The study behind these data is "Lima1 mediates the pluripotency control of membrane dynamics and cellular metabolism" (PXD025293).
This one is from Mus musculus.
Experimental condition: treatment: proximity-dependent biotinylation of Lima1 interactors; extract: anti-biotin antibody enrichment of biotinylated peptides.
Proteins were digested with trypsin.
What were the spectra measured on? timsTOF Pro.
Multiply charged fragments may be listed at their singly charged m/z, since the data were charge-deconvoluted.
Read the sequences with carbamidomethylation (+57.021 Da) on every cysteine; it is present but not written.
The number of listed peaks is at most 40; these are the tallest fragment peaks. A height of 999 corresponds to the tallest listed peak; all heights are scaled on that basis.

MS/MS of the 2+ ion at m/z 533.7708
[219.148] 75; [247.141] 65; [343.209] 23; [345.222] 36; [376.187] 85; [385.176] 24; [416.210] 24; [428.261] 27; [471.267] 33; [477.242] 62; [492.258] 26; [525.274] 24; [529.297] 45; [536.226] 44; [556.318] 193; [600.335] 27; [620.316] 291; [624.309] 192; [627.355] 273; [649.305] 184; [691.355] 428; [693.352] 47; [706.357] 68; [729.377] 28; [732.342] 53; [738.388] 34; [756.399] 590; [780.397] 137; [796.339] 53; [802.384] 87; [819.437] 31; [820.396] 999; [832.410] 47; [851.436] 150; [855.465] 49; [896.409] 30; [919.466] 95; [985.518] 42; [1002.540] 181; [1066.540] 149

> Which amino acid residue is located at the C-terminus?
Arginine, written R.

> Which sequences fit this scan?
FVEAGAM[Oxidation]AVR [very high, 99%]

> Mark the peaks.
820.396 = y8 | 756.399 = y8-CH4SO | 691.355 = y7 | 620.316 = y6 | 627.355 = y7-CH4SO | 556.318 = y6-CH4SO | 919.466 = y9 | 802.384 = y8-H2O | 376.187 = b3 | 219.148 = a2 | 247.141 = b2 | 855.465 = y9-CH4SO | 345.222 = y3 | 428.261 = y4-CH4SO | 492.258 = y4